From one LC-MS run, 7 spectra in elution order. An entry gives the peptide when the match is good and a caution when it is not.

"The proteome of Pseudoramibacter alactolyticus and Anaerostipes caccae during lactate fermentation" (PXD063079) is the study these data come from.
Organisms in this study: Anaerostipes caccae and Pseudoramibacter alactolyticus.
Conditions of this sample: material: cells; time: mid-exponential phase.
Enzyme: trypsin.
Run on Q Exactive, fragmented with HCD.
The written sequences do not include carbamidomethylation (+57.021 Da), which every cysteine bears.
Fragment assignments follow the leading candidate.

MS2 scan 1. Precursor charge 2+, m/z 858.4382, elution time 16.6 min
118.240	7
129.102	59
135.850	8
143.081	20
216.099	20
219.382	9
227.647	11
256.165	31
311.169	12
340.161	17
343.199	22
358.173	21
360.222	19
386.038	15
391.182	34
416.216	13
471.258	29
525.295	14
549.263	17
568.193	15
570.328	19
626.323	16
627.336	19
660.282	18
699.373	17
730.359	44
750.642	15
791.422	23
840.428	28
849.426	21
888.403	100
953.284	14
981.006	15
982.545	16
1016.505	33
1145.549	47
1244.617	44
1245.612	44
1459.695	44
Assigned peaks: 391.182 = y3; 888.403 = y8; 1016.505 = y9; 1145.549 = y10; 1244.617 = y11; 1459.695 = y13; 730.359 = y13²⁺; 143.081 = b2; 256.165 = b3; 343.199 = b4; 471.258 = b5; 570.328 = b6; 699.373 = b7; 791.422 = b15²⁺; 660.282 = y6-NH3; 849.426 = precursor-NH3²⁺; 216.099 = SQ internal; 340.161 = PNQ internal; 416.216 = GTKE internal; 1245.612 = y11 M+1
Putative peptide: AAISQVEKPNQGTKED picked at isotope +1
ID confidence: 99%
Next best: -

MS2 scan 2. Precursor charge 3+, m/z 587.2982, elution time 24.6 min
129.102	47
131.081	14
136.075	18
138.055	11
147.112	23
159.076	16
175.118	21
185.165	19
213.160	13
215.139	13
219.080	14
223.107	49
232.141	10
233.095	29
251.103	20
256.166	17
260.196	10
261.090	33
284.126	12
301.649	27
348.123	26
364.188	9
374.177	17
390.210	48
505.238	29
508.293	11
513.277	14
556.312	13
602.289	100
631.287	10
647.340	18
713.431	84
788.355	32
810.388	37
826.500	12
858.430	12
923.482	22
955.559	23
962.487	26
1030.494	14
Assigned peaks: 175.118 = y1; 232.141 = y2; 390.210 = y4; 505.238 = y5; 602.289 = y6; 301.649 = y6²⁺; 788.355 = y8; 261.090 = b2; 374.177 = b3; 233.095 = a2; 284.126 = GEP internal
Putative peptide: MEIVKQELGEPDASGR picked at isotope +1
ID confidence: 99%
Next best: -

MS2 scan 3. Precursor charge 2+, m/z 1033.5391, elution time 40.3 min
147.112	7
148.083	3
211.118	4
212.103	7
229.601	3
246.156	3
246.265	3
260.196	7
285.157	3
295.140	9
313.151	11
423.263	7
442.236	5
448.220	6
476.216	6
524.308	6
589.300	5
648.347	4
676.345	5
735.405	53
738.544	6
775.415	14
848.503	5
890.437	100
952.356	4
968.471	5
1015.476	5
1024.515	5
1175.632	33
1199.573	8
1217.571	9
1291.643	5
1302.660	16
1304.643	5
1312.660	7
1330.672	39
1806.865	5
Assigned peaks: 147.112 = y1; 260.196 = y2; 423.263 = y3; 524.308 = y4; 735.405 = y6; 848.503 = y7; 1175.632 = y10; 442.236 = b4; 676.345 = b6; 775.415 = b7; 890.437 = b8; 1217.571 = b11; 1330.672 = b12; 211.118 = b2-NH3; 1199.573 = b11-H2O; 1312.660 = b12-H2O; 648.347 = a6; 1024.515 = precursor-NH3²⁺; 212.103 = PN internal; 295.140 = PNT-H2O internal; 313.151 = PNT internal; 476.216 = PNTY internal; 589.300 = PNTYL internal
Putative peptide: ARDVYAVDPETIPNTYLK picked at isotope +1
ID confidence: 99%
Next best: -

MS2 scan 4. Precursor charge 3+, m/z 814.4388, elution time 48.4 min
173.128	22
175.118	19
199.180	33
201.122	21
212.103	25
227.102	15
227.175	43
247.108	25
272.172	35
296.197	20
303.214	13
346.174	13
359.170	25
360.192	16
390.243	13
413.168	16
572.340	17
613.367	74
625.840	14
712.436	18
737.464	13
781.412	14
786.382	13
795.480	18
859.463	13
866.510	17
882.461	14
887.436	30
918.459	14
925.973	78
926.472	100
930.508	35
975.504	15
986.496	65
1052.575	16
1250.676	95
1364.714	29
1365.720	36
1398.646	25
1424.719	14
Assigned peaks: 175.118 = y1; 303.214 = y2; 781.412 = y6; 882.461 = y7; 1052.575 = y9; 1250.676 = y11; 625.840 = y11²⁺; 1364.714 = y12; 925.973 = y16²⁺; 975.504 = y17²⁺; 227.175 = b2; 390.243 = b3; 572.340 = b5-H2O; 930.508 = b8-H2O; 199.180 = a2; 359.170 = PNF internal; 926.472 = y16²⁺ M+1; 1365.720 = y12 M+1
Putative peptide: LLYTVPNFQNPTGLTYSVEKR picked at isotope +1
ID confidence: 99%
Next best: -

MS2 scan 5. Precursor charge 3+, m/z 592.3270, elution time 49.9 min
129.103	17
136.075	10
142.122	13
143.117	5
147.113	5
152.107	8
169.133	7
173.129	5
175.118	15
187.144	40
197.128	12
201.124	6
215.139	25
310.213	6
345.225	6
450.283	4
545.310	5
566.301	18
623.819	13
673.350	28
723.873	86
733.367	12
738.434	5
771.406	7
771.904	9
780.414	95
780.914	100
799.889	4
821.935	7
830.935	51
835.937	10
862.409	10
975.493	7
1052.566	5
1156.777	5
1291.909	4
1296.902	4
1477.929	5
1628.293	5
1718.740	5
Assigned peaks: 175.118 = y1; 345.225 = y3; 545.310 = y5; 733.367 = y7; 862.409 = y8; 975.493 = y9; 566.301 = y10²⁺; 623.819 = y11²⁺; 673.350 = y12²⁺; 723.873 = y13²⁺; 780.414 = y14²⁺; 830.935 = y15²⁺; 215.139 = b2; 771.406 = y14-H2O²⁺; 771.904 = y14-NH3²⁺; 821.935 = y15-H2O²⁺; 197.128 = b2-H2O; 310.213 = b3-H2O; 187.144 = a2; 173.129 = TV-CO internal; 201.124 = TV internal; 780.914 = y14²⁺ M+1
Putative peptide: LTLTVDRIEGMAEGLR picked at isotope +1
ID confidence: 99%
Next best: -

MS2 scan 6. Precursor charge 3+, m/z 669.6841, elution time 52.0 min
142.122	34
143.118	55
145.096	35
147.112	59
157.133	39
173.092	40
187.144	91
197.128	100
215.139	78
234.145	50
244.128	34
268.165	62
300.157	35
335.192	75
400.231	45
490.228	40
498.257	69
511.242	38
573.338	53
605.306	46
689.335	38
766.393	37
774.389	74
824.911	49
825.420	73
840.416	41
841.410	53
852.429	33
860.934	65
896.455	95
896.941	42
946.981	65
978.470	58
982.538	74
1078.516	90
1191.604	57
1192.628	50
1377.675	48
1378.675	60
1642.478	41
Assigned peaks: 147.112 = y1; 234.145 = y2; 335.192 = y3; 498.257 = y4; 840.416 = y8; 1078.516 = y10; 1191.604 = y11; 1377.675 = y13; 689.335 = y13²⁺; 774.389 = y15²⁺; 824.911 = y16²⁺; 215.139 = b2; 197.128 = b2-H2O; 268.165 = b3-H2O; 187.144 = a2; 145.096 = TA-CO internal; 173.092 = TA internal; 244.128 = TAA internal; 300.157 = LDA internal; 825.420 = y16²⁺ M+1; 1378.675 = y13 M+1
Putative peptide: ITAATGLDALTHAAEAYTSK picked at isotope +2
ID confidence: 99%
Next best: -

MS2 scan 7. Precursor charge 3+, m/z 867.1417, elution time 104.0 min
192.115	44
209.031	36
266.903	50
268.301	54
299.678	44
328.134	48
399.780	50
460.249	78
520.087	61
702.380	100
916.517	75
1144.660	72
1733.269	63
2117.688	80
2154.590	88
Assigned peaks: 460.249 = y4; 702.380 = y6; 916.517 = y8
Putative peptide: EALSQITDQTVGVLVQTLIEGLDR picked at isotope +1
ID confidence: 60%
Next best: -